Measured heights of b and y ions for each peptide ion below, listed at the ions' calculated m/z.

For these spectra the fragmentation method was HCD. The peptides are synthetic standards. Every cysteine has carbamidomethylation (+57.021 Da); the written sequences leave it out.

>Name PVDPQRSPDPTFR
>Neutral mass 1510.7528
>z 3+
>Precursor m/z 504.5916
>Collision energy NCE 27
Product m/z    Int.           label
============================================
175.119        20             y1
197.128        160            b2
260.648        10             y4++
312.155        230            b3
347.188        10             b6++
390.704        20             b7++
488.254        10             y8++
496.743        160            b9++
520.288        510            y4
552.283        20             y9++
600.810        1000           y10++
658.323        730            y11++
707.857        280            y12++
732.367        20             y6
819.400        10             y7

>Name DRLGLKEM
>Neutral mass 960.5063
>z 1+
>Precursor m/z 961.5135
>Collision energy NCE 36
Product m/z    Int.           label
============================================
272.135        190            b2
385.219        70             b3
407.196        240            y3
442.241        40             b4
520.280        30             y4
555.325        40             b5
577.301        60             y5
683.420        210            b6
690.385        80             y6
812.462        230            b7
846.487        1000           y7

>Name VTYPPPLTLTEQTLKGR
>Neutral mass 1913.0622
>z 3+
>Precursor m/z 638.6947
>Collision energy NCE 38
Product m/z    Int.           label
============================================
175.119        110            y1
201.123        230            b2
232.140        140            y2
351.716        10             y6++
360.235        150            y3
416.238        20             y7++
466.762        50             y8++
473.319        110            y4
523.304        40             y9++
573.828        150            y10++
574.367        180            y5
630.370        80             y11++
678.896        360            y12++
702.426        220            y6
727.422        1000           y13++
775.949        130            y14++
831.468        160            y7
932.516        360            y8
1045.600       190            y9
1146.648       290            y10
1259.732       110            y11
1356.785       280            y12
1453.837       120            y13

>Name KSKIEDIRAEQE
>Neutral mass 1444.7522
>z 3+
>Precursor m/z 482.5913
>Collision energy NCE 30
Product m/z    Int.           label
============================================
148.060        730            y1
216.134        270            b2
276.119        60             y2
344.229        50             b3
351.195        50             b6++
457.313        40             b4
485.788        100            b8++
521.306        60             b9++
585.828        1000           b10++
632.300        90             y5
649.857        840            b11++
659.336        120            y11++
701.383        180            b6
745.384        60             y6
860.411        60             y7
989.453        50             y8
1102.537       30             y9

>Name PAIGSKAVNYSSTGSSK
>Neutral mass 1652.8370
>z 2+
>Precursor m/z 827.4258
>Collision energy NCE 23
Product m/z    Int.           label
============================================
147.113        30             y1
169.097        270            b2
234.145        120            y2
282.181        250            b3
321.177        70             y3
339.203        70             b4
378.198        80             y4
426.235        220            b5
479.246        160            y5
554.330        710            b6
566.278        70             y6
625.367        320            b7
653.310        230            y7
686.839        280            y14++
710.857        130            b15++
724.435        500            b8
743.381        1000           y15++
754.373        70             b16++
778.899        250            y16++
816.373        200            y8
838.478        160            b9
930.416        490            y9
1001.541       240            b10
1029.485       500            y10
1088.573       80             b11
1100.522       710            y11
1228.617       180            y12
1315.649       140            y13
1372.670       320            y14

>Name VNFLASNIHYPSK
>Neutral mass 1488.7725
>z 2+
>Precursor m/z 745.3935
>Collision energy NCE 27
Product m/z    Int.           label
============================================
147.113        60             y1
214.119        770            b2
234.145        70             y2
331.198        780            y3
361.187        810            b3
473.243        10             y8++
474.271        140            b4
494.261        390            y4
508.762        60             y9++
545.308        70             b5
565.304        140            y10++
631.320        240            y5
632.340        50             b6
638.838        490            y11++
695.859        260            y12++
744.404        90             y6
746.383        40             b7
858.447        130            y7
859.467        120            b8
945.479        580            y8
996.526        220            b9
1016.516       1000           y9
1129.600       440            y10
1159.589       340            b10
1276.668       280            y11
1343.674       30             b12
1390.711       20             y12

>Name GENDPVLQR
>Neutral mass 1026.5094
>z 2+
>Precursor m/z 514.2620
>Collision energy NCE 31
Product m/z    Int.           label
============================================
175.119        70             y1
187.071        190            b2
301.114        30             b3
303.178        120            y2
306.695        130            y5++
364.208        20             y6++
416.141        60             b4
416.262        170            y3
515.330        90             y4
612.383        1000           y5
725.346        10             b7
727.410        130            y6
841.453        190            y7

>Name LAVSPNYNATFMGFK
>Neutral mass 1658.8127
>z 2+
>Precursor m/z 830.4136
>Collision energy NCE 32
Product m/z    Int.           label
============================================
147.113        100            y1
185.128        1000           b2
284.197        320            b3
294.181        60             y2
351.203        310            y3
371.229        240            b4
482.243        220            y4
629.312        290            y5
645.303        830            y11++
688.819        270            y12++
730.359        370            y6
801.396        330            y7
915.439        520            y8
1078.503       450            y9
1192.546       340            y10
1289.598       980            y11
1376.630       400            y12
1475.699       70             y13

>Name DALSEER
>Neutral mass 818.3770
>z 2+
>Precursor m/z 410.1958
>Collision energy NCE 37
Product m/z    Int.           label
============================================
175.119        560            y1
187.071        280            b2
300.155        30             b3
304.162        570            y2
433.204        140            y3
520.236        1000           y4
633.320        430            y5
704.357        10             y6

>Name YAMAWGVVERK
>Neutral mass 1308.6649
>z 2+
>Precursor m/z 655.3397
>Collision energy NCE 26
Product m/z    Int.           label
============================================
235.108        467            b2
303.214        133            y2
366.148        400            b3
437.185        267            b4
437.251        67             y7++
472.769        133            y8++
531.325        200            y4
538.289        667            y9++
573.808        267            y10++
623.265        133            b5
630.393        133            y5
687.415        1000           y6
873.494        800            y7
944.531        467            y8
1075.572       267            y9

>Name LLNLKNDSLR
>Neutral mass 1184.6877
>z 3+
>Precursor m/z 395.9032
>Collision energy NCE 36
Product m/z    Int.           label
============================================
175.119        280            y1
227.175        80             b2
288.203        70             y2
341.218        30             b3
366.704        200            y6++
375.235        530            y3
423.246        70             y7++
480.267        70             y8++
490.262        240            y4
536.809        20             y9++
604.305        1000           y5
732.400        750            y6
845.484        190            y7
959.527        40             y8